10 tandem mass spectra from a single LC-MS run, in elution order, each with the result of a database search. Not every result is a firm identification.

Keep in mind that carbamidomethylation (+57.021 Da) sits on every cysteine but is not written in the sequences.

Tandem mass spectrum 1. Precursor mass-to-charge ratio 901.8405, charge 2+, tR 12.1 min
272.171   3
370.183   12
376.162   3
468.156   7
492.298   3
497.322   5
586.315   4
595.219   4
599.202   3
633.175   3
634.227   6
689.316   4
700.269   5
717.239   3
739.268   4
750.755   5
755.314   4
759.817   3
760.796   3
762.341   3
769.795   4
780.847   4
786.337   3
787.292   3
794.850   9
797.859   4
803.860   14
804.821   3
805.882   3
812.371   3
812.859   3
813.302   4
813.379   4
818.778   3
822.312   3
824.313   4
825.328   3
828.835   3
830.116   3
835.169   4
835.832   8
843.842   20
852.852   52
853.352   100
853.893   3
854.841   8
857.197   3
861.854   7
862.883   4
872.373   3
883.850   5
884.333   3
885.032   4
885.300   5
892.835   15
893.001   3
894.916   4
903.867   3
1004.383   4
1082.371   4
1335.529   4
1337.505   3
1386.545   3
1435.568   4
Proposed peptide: SRGS[Phospho]PSSYNSSSSS[Phospho]PR
Confidence: 50%
Also possible: SRGS[Phospho]PSSYNSSS[Phospho]SSPR (10%); SRGS[Phospho]PSSYNSSSS[Phospho]SPR (10%); S[Phospho]RGSPSSYNSSSSS[Phospho]PR (10%)
The peaks do not settle the modification site.
Peak annotations (best match):
272.171  y2
370.183  b4-H3PO4
468.156  b4
595.219  y5-H2O
634.227  b6-H2O
689.316  y7-H3PO4
700.269  y6
739.268  b7
787.292  y7
852.852  parent-H3PO4^2
853.352  parent-H3PO4^2+i
884.333  b8-H2O
885.300  b8-NH3
892.835  parent-H2O^2
1335.529  y12

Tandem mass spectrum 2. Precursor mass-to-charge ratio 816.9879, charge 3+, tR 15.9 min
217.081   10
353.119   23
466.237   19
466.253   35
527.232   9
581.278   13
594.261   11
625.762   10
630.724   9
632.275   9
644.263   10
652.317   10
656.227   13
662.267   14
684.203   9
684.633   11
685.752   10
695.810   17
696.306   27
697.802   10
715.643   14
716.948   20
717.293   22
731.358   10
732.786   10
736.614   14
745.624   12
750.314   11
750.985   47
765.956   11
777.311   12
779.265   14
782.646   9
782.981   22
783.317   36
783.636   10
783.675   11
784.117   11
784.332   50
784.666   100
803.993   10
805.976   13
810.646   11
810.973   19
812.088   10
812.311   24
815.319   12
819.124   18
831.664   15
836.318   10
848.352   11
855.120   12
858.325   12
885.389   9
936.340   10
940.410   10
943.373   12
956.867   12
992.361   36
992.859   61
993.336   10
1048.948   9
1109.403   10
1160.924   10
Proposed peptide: KGSS[Phospho]TDYQESMDTDKDDPHGR
Confidence: 35%
Also possible: KGS[Phospho]STDYQESMDTDKDDPHGR (30%); KGSST[Phospho]DYQESMDTDKDDPHGR (15%); KGSSTDY[Phospho]QESMDTDKDDPHGR (5%)
The peaks do not settle the modification site.
Peak annotations (best match):
466.253  y4
581.278  y5
656.227  b6
696.306  y6
784.332  parent-H3PO4^3
784.666  parent-H3PO4^3+i
810.973  parent-H2O^3
943.373  b17-H3PO4^2
992.361  b17^2
992.859  b17^2+i
1109.403  b19^2
1160.924  y20^2

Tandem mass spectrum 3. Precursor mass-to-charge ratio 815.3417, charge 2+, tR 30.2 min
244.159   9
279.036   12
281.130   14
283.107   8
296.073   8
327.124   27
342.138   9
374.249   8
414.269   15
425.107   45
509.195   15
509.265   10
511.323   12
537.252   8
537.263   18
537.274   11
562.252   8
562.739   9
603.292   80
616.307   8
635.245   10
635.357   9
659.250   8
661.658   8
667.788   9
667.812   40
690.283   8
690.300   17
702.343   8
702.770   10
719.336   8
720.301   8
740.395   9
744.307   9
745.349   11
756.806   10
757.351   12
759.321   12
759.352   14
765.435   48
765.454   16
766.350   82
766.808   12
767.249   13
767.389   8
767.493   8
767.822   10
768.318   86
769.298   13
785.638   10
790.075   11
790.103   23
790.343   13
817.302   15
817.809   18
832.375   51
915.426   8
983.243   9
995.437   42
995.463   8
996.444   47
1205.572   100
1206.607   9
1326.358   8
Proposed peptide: S[Phospho]QEPIYSEEASGPR
Confidence: 90%
Peak annotations:
279.036  b2-NH3
327.124  b3-H3PO4
425.107  b3
537.263  b5-H3PO4
603.292  y11^2
616.307  y6
635.245  b5
667.812  y12^2
745.349  y7
766.350  parent-H3PO4^2
832.375  y8
995.437  y9
996.444  y9+i
1205.572  y11

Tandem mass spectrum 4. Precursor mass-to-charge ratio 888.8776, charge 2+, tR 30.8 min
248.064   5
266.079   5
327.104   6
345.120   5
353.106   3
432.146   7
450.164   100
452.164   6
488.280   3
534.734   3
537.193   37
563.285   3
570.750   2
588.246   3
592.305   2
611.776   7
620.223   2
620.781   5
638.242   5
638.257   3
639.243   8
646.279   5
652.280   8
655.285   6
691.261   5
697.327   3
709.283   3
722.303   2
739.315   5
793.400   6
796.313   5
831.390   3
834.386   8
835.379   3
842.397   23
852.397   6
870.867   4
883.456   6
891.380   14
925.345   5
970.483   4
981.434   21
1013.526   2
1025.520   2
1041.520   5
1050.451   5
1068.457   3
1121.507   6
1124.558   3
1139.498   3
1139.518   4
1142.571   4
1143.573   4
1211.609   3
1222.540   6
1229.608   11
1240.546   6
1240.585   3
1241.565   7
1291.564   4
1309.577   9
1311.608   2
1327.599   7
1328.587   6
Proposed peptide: RLS[Phospho]QSSLESATSPSCS
Confidence: 55%
Also possible: RLSQS[Phospho]SLESATSPSCS (40%)
The peaks do not settle the modification site.
Peak annotations (best match):
266.079  y2
345.120  PSC internal
353.106  y3
450.164  y4
534.734  b9^2
537.193  y5
611.776  b11-H2O^2
620.223  y6-H2O
620.781  b11^2
638.242  y6
652.280  b5
655.285  b12-H2O^2
691.261  y7-H2O
709.283  y7
739.315  b6
796.313  y8
834.386  b7-H2O
835.379  b7-NH3
852.397  b7
883.456  b8-H3PO4
925.345  y9
970.483  b9-H3PO4
981.434  b8
1041.520  b10-H3PO4
1050.451  b9-H2O
1068.457  b9
1121.507  b10-H2O
1139.518  b10
1142.571  b11-H3PO4
1143.573  b11-H3PO4+i
1222.540  b11-H2O
1229.608  b12-H3PO4
1240.546  b11
1309.577  b12-H2O
1327.599  b12

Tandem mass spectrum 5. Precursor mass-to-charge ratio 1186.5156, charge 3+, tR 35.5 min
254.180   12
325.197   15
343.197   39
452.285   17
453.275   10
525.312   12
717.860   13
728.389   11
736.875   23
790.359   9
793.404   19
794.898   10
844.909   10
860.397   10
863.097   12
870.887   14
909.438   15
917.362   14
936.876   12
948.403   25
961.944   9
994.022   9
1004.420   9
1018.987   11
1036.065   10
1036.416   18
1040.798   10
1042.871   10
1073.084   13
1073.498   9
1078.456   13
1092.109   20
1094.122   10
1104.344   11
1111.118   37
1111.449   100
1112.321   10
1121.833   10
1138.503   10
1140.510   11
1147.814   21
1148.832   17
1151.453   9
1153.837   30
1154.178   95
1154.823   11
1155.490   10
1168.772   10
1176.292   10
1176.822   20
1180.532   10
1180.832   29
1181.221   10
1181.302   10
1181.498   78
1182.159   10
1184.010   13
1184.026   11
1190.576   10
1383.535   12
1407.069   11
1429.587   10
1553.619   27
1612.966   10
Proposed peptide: LLGPAPEDDGGHNDHSQPQASQDQDSHTLS[Phospho]PQV
Confidence: 40%
Also possible: LLGPAPEDDGGHNDHSQPQASQDQDS[Phospho]HTLSPQV (10%); LLGPAPEDDGGHNDHSQPQASQDQDSHT[Phospho]LSPQV (5%)
The peaks do not settle the modification site.
Peak annotations (best match):
343.197  y3
452.285  b5
793.404  b8
860.397  y16-H3PO4^2
870.887  b17^2
948.403  y8
1092.109  y30^3
1111.118  y31^3
1111.449  y31^3+i
1153.837  parent-H3PO4^3
1154.178  parent-H3PO4^3+i
1180.832  parent-NH3^3
1184.010  b23^2
1553.619  y28^2

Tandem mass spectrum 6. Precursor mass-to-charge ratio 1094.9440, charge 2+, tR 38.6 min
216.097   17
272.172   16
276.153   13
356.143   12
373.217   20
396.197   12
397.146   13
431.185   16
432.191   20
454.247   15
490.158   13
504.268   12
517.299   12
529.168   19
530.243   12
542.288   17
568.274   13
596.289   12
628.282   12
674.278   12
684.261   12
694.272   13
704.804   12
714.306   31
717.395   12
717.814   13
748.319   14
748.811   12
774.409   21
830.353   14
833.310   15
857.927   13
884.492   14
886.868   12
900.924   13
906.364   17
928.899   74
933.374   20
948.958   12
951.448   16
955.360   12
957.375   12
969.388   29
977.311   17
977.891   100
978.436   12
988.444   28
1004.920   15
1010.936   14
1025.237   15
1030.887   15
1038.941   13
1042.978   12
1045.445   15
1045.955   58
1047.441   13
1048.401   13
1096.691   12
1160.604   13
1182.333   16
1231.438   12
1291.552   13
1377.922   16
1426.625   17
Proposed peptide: AYPTYS[Phospho]PPEDPEEEEVEK
Confidence: 90%
Peak annotations:
276.153  y2
356.143  PEE internal
504.268  y4
529.168  PTYS[Phospho] internal
704.804  y12-H2O^2
748.319  y13-H3PO4^2
928.899  y16-H3PO4^2
957.375  b8
969.388  y16-NH3^2
977.891  y16^2
988.444  y8
1045.955  parent-H3PO4^2
1426.625  y12

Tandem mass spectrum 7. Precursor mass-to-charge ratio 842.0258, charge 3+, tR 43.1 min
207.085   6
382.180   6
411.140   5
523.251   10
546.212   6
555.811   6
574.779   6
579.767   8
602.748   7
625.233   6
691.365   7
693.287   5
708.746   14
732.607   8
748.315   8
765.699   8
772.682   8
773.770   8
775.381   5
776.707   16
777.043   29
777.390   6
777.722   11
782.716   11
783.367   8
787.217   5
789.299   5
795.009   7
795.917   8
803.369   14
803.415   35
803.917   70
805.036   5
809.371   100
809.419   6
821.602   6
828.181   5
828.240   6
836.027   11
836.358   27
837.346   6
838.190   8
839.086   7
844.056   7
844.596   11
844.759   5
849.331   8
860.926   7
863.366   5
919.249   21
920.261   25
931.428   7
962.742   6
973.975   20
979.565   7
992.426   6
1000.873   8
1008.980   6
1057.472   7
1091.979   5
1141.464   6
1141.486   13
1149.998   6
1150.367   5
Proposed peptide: RSS[Phospho]S[Phospho]PEDPERDEEVLNHVLR
Confidence: 50%
Also possible: RS[Phospho]SS[Phospho]PEDPERDEEVLNHVLR (35%); RS[Phospho]S[Phospho]SPEDPERDEEVLNHVLR (5%)
The peaks do not settle the modification site.
Peak annotations (best match):
411.140  b3
708.746  b11^2
787.217  b6-NH3
803.415  y13^2
809.371  parent-H3PO4^3
836.027  parent-H2O^3
836.358  parent-NH3^3
860.926  y14^2
919.249  b7
973.975  y16^2
979.565  y8
1000.873  b16^2
1057.472  y17^2
1091.979  y18-H3PO4^2

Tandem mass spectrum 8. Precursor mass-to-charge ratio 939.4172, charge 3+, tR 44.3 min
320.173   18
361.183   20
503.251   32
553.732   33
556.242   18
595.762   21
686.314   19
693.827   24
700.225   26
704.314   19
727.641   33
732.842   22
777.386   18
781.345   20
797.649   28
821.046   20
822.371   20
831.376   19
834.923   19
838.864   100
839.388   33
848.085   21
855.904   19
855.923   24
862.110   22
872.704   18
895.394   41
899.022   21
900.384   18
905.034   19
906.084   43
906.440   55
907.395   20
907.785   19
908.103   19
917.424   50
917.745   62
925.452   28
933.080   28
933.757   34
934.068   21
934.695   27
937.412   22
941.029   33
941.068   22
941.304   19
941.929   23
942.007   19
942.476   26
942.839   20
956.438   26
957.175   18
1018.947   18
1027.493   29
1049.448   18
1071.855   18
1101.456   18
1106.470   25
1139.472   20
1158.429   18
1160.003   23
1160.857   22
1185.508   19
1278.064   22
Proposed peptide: RYSDKY[Phospho]NVPISSADIAQNQEFYK
Confidence: 75%
Also possible: RY[Phospho]SDKYNVPISSADIAQNQEFYK (15%)
The peaks do not settle the modification site.
Peak annotations (best match):
320.173  b2
553.732  b8^2
781.345  b13^2
838.864  b14^2
855.923  y15^2
895.394  b15^2
933.757  parent-NH3^3
956.438  y7
1027.493  y8
1106.470  b8
1185.508  b9-H2O

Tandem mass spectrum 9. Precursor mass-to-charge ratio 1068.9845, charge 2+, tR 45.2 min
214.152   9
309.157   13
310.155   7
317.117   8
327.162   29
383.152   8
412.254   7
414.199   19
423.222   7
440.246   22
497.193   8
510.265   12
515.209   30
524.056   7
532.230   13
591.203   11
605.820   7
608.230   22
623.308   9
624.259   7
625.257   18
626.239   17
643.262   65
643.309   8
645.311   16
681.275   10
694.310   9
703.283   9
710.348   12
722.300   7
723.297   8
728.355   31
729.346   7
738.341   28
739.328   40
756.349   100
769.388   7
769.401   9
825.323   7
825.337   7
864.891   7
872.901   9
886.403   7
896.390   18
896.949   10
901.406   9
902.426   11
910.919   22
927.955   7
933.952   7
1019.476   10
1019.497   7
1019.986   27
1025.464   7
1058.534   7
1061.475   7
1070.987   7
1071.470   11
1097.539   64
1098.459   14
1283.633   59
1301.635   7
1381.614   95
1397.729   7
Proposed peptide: NDSPTQIPVSSDVCRLT[Phospho]PA
Confidence: 90%
Peak annotations:
327.162  PTQ internal
414.199  SPTQ internal
440.246  PTQI internal
497.193  b5-H2O
515.209  b5
625.257  b6-H2O
626.239  b6-NH3
643.262  b6
728.355  a7
738.341  b7-H2O
739.328  b7-NH3
756.349  b7
896.390  y7
902.426  y16-NH3^2
910.919  y16^2
1019.986  parent-H3PO4^2
1098.459  y9
1283.633  y12-H3PO4
1381.614  y12

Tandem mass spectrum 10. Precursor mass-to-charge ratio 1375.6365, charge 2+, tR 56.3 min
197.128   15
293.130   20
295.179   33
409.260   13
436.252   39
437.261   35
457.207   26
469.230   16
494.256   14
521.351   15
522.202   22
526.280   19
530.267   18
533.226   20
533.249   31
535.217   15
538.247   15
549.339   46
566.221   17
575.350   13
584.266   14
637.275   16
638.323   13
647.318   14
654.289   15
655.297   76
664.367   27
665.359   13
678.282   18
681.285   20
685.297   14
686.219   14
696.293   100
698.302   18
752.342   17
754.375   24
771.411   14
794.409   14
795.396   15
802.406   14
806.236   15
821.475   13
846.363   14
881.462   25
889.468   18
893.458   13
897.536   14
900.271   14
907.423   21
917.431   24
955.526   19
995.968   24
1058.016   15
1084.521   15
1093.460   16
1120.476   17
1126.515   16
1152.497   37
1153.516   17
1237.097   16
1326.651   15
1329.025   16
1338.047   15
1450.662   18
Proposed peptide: GS[Phospho]PVLLDPEELAPVTPMEVYPECK
Confidence: 85%
Peak annotations:
436.252  b5-H3PO4
469.230  PEEL internal
533.249  y4
549.339  b6-H3PO4
647.318  b6
664.367  b7-H3PO4
678.282  y5-H2O
696.293  y5
752.342  y13-NH3^2
1152.497  y9
1326.651  parent-H3PO4^2

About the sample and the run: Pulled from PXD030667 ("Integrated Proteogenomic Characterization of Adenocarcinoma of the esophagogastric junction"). organism=Homo sapiens. Digestion was done with trypsin. The mass spectrometer used for acquisition was autoflex.